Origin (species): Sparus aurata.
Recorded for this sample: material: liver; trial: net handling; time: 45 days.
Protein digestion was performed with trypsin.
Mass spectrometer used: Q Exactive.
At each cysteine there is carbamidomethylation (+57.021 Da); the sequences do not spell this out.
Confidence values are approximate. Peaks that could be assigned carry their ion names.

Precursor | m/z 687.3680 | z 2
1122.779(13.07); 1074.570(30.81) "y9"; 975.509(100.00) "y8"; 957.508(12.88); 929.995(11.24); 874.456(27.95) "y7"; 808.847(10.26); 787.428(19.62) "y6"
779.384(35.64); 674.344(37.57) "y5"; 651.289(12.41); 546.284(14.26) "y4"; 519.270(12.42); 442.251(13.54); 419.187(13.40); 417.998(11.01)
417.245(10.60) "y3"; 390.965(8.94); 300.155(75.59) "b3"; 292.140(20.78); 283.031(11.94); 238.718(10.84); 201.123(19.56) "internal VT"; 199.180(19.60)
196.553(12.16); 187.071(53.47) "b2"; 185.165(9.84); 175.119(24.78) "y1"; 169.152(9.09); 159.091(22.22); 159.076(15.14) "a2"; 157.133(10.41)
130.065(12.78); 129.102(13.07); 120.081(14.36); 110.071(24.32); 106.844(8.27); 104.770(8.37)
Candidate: DALVTSIQEELR 99%
Elemental formula: C58H100N16O22
Calculated mass: 1372.7198 Da
Precursor mass error: +1.2 ppm
Backbone bonds with an ion: 9 of 11
Protein: Ribosome binding protein 1a (RRBP1, A0A671YV38)
Measured neutral mass: 1372.721 Da